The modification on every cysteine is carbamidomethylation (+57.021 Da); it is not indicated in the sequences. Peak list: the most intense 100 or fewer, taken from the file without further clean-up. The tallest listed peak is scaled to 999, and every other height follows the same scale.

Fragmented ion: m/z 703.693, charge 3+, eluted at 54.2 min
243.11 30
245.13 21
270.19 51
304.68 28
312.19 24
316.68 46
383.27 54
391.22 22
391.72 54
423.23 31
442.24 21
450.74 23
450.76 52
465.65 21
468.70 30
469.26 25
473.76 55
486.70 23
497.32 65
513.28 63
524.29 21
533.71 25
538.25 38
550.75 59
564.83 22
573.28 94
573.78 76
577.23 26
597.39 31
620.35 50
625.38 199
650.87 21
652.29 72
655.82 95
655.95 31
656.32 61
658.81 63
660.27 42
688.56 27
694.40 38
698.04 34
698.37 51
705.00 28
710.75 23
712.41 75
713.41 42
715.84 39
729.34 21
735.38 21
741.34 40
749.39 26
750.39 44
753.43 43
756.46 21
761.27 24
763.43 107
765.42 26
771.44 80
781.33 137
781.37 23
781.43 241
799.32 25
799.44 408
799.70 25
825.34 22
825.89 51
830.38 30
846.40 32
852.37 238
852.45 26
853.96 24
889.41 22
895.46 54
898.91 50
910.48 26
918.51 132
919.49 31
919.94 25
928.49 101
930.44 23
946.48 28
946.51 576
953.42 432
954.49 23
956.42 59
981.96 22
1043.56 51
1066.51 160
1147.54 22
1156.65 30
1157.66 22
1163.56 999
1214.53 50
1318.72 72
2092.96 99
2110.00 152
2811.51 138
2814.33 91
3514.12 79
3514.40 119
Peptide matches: {"RILNQSSFPITAENDFEK": 0.99}
Formula: C93H145N25O31 | Share of listed intensity explained: 64% | Cleavages seen: 15 of 17 | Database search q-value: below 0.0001 | Order not fixed by the main ion series: R1-I2, F16-E17
Peak labels: 423.23 y3, 538.25 y4, 652.29 y5, 781.33 y6, 852.37 y7, 953.42 y8, 1066.51 y9, 1163.56 y10, 655.82 y11 2+, 270.19 b2, 383.27 b3, 497.32 b4, 625.38 b5, 712.41 b6, 799.44 b7, 946.51 b8, 473.76 b8 2+, 1043.56 b9, 1156.65 b10, 981.96 b17 2+, 468.70 y8-NH3 2+, 573.28 y10-H2O 2+, 304.68 b5-NH3 2+, 694.40 b6-H2O, 781.43 b7-H2O, 391.22 b7-H2O 2+, 928.49 b8-H2O, 513.28 b9-H2O 2+, 620.35 b11-H2O 2+, 918.51 a8, 243.11 internal NQ, 245.13 internal FP, 312.19 internal PIT, 573.78 y10-H2O 2+ M+1, 656.32 y11 2+ M+1, 713.41 b6 M+1, 1157.66 b10 M+1

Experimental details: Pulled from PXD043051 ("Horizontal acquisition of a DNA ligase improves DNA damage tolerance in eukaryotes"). Sample organism: Adineta vaga. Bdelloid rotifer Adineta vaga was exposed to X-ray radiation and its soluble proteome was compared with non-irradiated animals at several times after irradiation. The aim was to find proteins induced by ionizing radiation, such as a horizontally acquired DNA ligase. Sample details: material: whole animal soluble protein extract. The enzyme used for digestion was trypsin. These spectra were measured on timsTOF Pro.